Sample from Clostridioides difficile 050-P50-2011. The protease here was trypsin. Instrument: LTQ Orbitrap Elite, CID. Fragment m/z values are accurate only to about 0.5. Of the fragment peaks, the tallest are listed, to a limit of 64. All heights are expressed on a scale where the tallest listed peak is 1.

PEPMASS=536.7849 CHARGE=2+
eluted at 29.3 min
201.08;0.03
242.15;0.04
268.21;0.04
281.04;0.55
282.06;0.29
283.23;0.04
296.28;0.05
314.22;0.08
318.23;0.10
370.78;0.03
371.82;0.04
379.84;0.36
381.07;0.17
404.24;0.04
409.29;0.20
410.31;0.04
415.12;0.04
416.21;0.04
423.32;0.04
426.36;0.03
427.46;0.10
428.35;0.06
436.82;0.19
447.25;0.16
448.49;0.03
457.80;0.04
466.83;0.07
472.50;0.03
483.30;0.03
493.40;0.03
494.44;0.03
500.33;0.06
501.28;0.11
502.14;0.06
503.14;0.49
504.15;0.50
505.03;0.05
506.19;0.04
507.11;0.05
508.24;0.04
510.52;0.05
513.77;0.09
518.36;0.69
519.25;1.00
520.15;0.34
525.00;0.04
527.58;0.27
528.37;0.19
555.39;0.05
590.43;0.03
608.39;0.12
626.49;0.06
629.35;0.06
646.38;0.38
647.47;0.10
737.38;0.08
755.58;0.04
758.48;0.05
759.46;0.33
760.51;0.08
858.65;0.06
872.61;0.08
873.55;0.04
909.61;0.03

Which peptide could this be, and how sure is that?
  EAILQAEGNK (firm)

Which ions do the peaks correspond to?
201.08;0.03 [b2]
242.15;0.04 [n/a]
268.21;0.04 [n/a]
281.04;0.55 [n/a]
282.06;0.29 [n/a]
283.23;0.04 [n/a]
296.28;0.05 [b3-18]
314.22;0.08 [b3]
318.23;0.10 [y3]
370.78;0.03 [n/a]
371.82;0.04 [n/a]
379.84;0.36 [n/a]
381.07;0.17 [n/a]
404.24;0.04 [n/a]
409.29;0.20 [b4-18]
410.31;0.04 [n/a]
415.12;0.04 [n/a]
416.21;0.04 [n/a]
423.32;0.04 [n/a]
426.36;0.03 [n/a]
427.46;0.10 [b4]
428.35;0.06 [n/a]
436.82;0.19 [y8^2]
447.25;0.16 [y4]
448.49;0.03 [n/a]
457.80;0.04 [n/a]
466.83;0.07 [n/a]
472.50;0.03 [n/a]
483.30;0.03 [n/a]
493.40;0.03 [n/a]
494.44;0.03 [n/a]
500.33;0.06 [y5-18]
501.28;0.11 [y5-17]
502.14;0.06 [n/a]
503.14;0.49 [n/a]
504.15;0.50 [n/a]
505.03;0.05 [n/a]
506.19;0.04 [n/a]
507.11;0.05 [n/a]
508.24;0.04 [n/a]
510.52;0.05 [n/a]
513.77;0.09 [n/a]
518.36;0.69 [y5]
519.25;1.00 [n/a]
520.15;0.34 [n/a]
525.00;0.04 [n/a]
527.58;0.27 [n/a]
528.37;0.19 [n/a]
555.39;0.05 [b5]
590.43;0.03 [n/a]
608.39;0.12 [b6-18]
626.49;0.06 [b6]
629.35;0.06 [y6-17]
646.38;0.38 [y6]
647.47;0.10 [y6 13C]
737.38;0.08 [b7-18]
755.58;0.04 [b7]
758.48;0.05 [n/a]
759.46;0.33 [y7]
760.51;0.08 [y7 13C]
858.65;0.06 [n/a]
872.61;0.08 [y8]
873.55;0.04 [y8 13C]
909.61;0.03 [n/a]

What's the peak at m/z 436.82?
The ion observed at m/z 436.82 is y8^2. It represents the last 8 residues (ILQAEGNK), charge 2+.